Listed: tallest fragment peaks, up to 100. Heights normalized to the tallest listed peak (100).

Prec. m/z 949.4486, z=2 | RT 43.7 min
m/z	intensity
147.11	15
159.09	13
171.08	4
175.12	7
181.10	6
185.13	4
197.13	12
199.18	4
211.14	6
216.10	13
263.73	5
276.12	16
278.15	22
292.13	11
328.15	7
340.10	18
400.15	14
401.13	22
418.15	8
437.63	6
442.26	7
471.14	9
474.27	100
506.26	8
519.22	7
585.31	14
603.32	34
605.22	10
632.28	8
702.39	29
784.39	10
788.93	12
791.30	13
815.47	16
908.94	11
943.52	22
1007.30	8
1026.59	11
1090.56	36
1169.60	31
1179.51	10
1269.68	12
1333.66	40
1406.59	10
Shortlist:
  QSSDFGWM[+15.9949]QIVEPVMK [high, 99%]
Modified residues: oxidation on M8
Elemental formula: C84H128N20O26S2
Intensity explained: 61%
Protein's organism: Arabidopsis thaliana
Observed mass: 1896.883 Da
Peak identities: 147.11 -> y1 | 278.15 -> y2 | 474.27 -> y4 | 603.32 -> y5 | 702.39 -> y6 | 815.47 -> y7 | 1090.56 -> y9 | 1333.66 -> y11 | 216.10 -> b2 | 585.31 -> y5-H2O | 400.15 -> b4-H2O | 401.13 -> b4-NH3 | 605.22 -> b6-NH3 | 791.30 -> b7-NH3 | 1406.59 -> b12-H2O | 197.13 -> int. PV | 159.09 -> Imm-W

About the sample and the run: The specimen is from Arabidopsis thaliana. The protein sample was treated with trypsin for digestion.